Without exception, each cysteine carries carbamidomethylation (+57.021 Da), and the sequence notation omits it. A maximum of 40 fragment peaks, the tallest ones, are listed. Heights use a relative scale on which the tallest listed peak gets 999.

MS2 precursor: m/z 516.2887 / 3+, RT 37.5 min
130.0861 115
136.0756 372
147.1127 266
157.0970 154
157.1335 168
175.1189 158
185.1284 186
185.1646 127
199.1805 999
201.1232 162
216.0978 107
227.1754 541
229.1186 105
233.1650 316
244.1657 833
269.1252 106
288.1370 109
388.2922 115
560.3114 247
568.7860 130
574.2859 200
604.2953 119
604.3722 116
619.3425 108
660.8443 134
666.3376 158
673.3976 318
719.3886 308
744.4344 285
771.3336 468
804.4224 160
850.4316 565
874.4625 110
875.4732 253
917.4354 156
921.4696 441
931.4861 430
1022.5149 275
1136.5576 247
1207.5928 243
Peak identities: y1 = 147.11, y3 = 388.29, y5 = 604.37, y6 = 719.39, y7 = 850.43, y8 = 921.47, y9 = 1022.51, y10 = 1136.56, y10++ = 568.79, y11 = 1207.59, y11++ = 604.30, y12++ = 660.84, b2 = 227.18, y1-NH3 = 130.09, a2 = 199.18, int(IA-CO) = 157.13, int(IA) = 185.13, int(NT) = 216.10
Assignment: ILIANTAMDTDKIK (99%)
Molecular formula: C67H119N17O22S
Calculated monoisotopic mass: 1545.8436 Da
Share of listed intensity explained: 49%
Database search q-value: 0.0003
Precursor neutral mass: 1545.844 Da
Residues the ladder does not order: T10-D11, K12-I13

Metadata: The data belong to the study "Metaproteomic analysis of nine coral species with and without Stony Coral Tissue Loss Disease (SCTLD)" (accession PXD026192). Enzymatic digestion was performed using trypsin. MS/MS acquired on Orbitrap Fusion Lumos.